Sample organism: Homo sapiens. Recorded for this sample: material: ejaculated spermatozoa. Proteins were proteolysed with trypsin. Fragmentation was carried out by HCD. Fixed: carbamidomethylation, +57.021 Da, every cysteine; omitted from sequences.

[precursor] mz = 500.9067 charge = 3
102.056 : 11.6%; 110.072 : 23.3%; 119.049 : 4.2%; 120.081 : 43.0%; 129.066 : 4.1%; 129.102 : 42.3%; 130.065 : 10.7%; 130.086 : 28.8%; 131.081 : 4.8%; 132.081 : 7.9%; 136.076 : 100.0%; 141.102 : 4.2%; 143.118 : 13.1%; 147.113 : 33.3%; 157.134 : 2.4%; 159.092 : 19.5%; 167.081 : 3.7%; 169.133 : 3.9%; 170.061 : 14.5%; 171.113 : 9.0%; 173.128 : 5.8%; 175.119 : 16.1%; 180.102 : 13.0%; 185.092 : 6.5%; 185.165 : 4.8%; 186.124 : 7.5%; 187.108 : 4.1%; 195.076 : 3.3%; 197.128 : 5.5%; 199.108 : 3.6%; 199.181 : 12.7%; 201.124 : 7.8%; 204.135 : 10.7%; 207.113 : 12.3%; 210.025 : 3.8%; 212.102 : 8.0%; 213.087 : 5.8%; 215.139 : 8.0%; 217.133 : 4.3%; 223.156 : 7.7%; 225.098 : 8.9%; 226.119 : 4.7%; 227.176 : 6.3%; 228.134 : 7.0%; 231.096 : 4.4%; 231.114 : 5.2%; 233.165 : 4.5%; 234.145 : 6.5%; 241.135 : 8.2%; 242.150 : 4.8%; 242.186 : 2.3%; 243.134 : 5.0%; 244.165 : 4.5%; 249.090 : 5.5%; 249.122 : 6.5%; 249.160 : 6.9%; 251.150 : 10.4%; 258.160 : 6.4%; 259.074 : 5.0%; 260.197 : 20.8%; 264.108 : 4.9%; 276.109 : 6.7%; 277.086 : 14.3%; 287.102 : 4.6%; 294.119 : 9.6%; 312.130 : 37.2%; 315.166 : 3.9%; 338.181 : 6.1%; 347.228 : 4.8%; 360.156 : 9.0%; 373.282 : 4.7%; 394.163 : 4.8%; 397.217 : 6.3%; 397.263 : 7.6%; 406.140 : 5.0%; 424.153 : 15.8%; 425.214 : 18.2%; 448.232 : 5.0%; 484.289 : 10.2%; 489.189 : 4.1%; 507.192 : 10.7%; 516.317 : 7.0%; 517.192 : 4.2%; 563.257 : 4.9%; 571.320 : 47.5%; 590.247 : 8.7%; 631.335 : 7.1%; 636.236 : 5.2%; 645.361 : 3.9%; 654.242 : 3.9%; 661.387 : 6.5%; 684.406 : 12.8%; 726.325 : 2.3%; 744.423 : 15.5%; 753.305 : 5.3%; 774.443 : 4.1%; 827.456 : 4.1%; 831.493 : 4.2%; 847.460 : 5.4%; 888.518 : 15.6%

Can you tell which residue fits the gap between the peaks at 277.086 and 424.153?
For a gap of 147.067, the match is phenylalanine (F), with residue mass 147.068.

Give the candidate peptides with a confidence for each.
M[Oxidation]EFTEYISSHIK
Confidence: firm, 99%
Close rivals: n/a

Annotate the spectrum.
- 147.11: y1
- 260.20: y2
- 484.29: y4
- 571.32: y5
- 684.41: y6
- 847.46: y7
- 277.09: b2
- 424.15: b3
- 654.24: b5
- 129.10: y1-H2O
- 130.09: y1-NH3
- 242.19: y2-H2O
- 213.09: b2-CH4SO
- 259.07: b2-H2O
- 360.16: b3-CH4SO
- 406.14: b3-H2O
- 507.19: b4-H2O
- 590.25: b5-CH4SO
- 636.24: b5-H2O
- 753.31: b6-CH4SO
- 249.09: a2
- 294.12: int(SSH-H2O)
- 312.13: int(SSH)
- 338.18: int(SHI)
- 394.16: int(TEY)
- 425.21: int(ISSH)
- 102.06: imm E
- 110.07: imm H
- 120.08: imm F
- 136.08: imm Y

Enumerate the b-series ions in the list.
b2, b3 and b5.

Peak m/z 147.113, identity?
The ion y1 accounts for m/z 147.113: the last residue (K), charge 1+.